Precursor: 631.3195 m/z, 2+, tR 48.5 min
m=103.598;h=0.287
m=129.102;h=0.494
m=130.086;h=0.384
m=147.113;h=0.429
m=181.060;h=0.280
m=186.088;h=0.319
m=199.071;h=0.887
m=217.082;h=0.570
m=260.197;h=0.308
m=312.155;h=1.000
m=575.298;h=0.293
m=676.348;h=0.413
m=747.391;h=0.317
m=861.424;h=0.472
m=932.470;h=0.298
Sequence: ESLANATADELK
Reliability: 99%
Also possible: n/a
PTMs: none
Precursor error: +3.7 ppm
Explained intensity: 92%
Cleavages seen: 8 of 11
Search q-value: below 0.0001
Precursor neutral mass: 1260.624 Da
Stretches of unproven order: E1-S2, A8-E10
Assignments: {"147.113": "y(1)", "260.197": "y(2)", "575.298": "y(5)", "676.348": "y(6)", "747.391": "y(7)", "861.424": "y(8)", "932.470": "y(9)", "217.082": "b(2)", "129.102": "y(1)-H2O", "130.086": "y(1)-NH3", "199.071": "b(2)-H2O", "312.155": "b(3)-H2O", "186.088": "int. AN"}

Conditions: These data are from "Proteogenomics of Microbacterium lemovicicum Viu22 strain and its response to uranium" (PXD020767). Sample: Microbacterium sp. LEw-1055. Sample details: strain: Viu22. Protease for the digest: trypsin. MS used: Q Exactive HF.